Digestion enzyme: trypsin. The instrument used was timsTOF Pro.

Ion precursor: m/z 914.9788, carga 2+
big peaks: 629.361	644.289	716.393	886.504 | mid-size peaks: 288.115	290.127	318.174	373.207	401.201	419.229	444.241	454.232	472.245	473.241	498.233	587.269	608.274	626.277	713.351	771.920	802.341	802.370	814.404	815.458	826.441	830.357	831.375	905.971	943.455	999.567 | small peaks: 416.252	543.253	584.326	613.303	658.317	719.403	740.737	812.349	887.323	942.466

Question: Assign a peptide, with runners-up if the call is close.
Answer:
- TADLAGDWLAVSPLTGNK - 99%

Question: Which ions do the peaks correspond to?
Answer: 716.39 [y7] | 886.50 [y9] | 644.29 [b7] | 629.36 [y6] | 472.25 [b5] | 401.20 [b4] | 288.12 [b3] | 454.23 [b5-18] | 943.46 [b9] | 830.36 [b8] | 905.97 [parent-18^2+] | 999.57 [y10] | 626.28 [b7-18] | 802.37 [a8] | 373.21 [a4] | 419.23 [y4] | 318.17 [y3] | 444.24 [a5] | 815.46 [y8] | 812.35 [b8-18] | 584.33 [y11-18^2+]

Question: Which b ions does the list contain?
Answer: b3, b4, b5, b7, b8 and b9.